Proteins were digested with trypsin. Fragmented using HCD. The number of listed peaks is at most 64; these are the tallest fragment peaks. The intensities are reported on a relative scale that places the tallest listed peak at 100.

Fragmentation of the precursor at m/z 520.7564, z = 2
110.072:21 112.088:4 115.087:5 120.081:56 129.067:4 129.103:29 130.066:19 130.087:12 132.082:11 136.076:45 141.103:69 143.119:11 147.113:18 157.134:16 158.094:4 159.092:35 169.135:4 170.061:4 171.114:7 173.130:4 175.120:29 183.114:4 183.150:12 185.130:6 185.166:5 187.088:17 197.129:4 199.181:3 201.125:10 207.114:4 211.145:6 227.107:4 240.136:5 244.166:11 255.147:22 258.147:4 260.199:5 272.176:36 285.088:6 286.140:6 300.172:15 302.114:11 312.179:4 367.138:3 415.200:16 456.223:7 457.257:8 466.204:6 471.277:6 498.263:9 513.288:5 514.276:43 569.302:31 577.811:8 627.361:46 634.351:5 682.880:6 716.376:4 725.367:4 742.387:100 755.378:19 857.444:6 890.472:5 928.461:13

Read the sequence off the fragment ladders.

For the precursor at m/z 520.7564 in charge state 2+, the neutral mass is 1039.498 Da.

From the C-terminus, the y series, with water plus one proton (19.018) as its origin:
y1 175.120: +156.102 = R
y2 312.179: +137.059 = H
y3 498.263: +186.084 = W
y4 569.302: +71.039 = A
y5 755.378: +186.076 = W
MH+ - last y ion: 285.13 = tentatively E + R, order unknown

That gives <gap 285.13>WAWHR; these steps do not settle the rest.

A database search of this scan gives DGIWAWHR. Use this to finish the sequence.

- DGI: calculated 285.132, observed 285.13
Whole peptide: calculated 1039.499 Da, measured 1039.498.

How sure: 98%
Fragment matches: 110.072 immonium H, 112.088 immonium R-NH3, 158.094 y1-NH3, 159.092 immonium W, 175.120 y1, 258.147 a3, 286.140 b3, 312.179 y2, 498.263 y3, 569.302 y4, 755.378 y5